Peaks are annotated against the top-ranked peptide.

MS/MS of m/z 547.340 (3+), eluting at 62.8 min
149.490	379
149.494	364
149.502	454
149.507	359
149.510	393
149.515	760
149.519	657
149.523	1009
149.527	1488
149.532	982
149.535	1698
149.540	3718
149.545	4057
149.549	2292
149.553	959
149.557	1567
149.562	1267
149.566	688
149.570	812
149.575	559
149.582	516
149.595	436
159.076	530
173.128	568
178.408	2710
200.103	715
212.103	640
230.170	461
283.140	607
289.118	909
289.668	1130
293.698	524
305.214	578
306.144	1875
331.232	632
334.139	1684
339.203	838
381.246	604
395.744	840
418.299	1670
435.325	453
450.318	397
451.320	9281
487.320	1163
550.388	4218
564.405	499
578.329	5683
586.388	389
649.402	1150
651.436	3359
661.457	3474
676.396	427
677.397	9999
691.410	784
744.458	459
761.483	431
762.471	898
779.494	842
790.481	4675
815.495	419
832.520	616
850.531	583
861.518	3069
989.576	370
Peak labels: 451.320 = y1; 550.388 = y2; 651.436 = y3; 779.494 = y4; 850.531 = y5; 418.299 = b1; 578.329 = b2; 677.397 = b3; 790.481 = b4; 861.518 = b5; 989.576 = b6; 761.483 = y4-H2O; 762.471 = y4-NH3; 381.246 = y4-H2O^2; 832.520 = y5-H2O; 649.402 = a3; 200.103 = int(AQ); 305.214 = intact tag
Hits:
* (+304.21)-LC(+57.02)VLAQTVK(+304.21): 99%
Modifications: a TMTpro tag on the N-terminus, carbamidomethylation on C2 and a TMTpro tag on K9; Formula: C61[13C]14H132N14[15N]4O19S; Calculated mass: 1638.9988 Da; Matched intensity: 50%; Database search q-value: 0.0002; Source protein: T-complex protein 1 subunit beta (CCT2, P78371); Location: 394-402; Protein's organism: Homo sapiens; Peptide ends: one end was not made by the enzyme

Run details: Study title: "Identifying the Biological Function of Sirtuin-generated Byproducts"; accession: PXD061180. Origin (species): Homo sapiens. Experimental condition: strain: HCT116; material: cell lysate; extract: soluble fraction after 48-58 °C heat gradient; multiplexed treatments: water control, O-acetyl-ADP-ribose, ADP-ribose, nicotinamide, NAD, AMP (1 mM each). Digestion: trypsin. Measured on Orbitrap Fusion Lumos (HCD).